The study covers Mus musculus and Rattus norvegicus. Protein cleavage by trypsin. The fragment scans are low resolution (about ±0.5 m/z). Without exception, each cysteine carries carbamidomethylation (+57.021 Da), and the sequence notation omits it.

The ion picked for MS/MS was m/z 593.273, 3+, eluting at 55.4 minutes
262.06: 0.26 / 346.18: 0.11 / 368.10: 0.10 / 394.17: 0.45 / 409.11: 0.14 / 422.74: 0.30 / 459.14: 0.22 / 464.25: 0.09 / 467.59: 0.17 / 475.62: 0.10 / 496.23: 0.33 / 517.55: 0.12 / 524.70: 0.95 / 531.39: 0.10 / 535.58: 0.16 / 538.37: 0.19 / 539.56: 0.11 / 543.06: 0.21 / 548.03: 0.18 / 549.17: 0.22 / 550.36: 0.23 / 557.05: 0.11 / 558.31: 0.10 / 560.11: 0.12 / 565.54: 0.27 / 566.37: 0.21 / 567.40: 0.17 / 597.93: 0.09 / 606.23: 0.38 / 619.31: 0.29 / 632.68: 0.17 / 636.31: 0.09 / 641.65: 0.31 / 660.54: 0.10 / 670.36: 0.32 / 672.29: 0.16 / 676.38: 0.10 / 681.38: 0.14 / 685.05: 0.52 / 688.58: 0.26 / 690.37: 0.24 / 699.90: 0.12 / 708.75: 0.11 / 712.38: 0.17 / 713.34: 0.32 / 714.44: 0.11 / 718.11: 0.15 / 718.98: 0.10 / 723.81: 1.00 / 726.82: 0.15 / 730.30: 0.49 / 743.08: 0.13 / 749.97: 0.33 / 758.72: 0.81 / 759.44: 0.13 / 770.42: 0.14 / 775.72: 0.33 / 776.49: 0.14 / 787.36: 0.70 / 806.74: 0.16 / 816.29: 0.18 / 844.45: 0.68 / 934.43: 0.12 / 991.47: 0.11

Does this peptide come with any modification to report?
Yes. Mods: oxidation on M8.

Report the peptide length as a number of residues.
Residues: 16.

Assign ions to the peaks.
346.18: y3+, 619.31: y5+, 690.37: y6+, 844.45: y8+, 422.74: y8++, 524.70: y10++, 606.23: y11++, 641.65: y12++, 758.72: y14++, 262.06: b2+, 409.11: b3+, 730.30: b6+, 934.43: b8+, 467.59: b8++, 660.54: b12++, 672.29: y6-H2O+, 770.42: y7-NH3+, 394.17: y7++ or b7++, 787.36: y7+ or b7+, 816.29: b15++ or y15++, 991.47: y9+ or b9+

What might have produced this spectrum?
FNFSAYGM[+15.9949]GPACLQAK
Estimated probability: 99%
Alternatives: none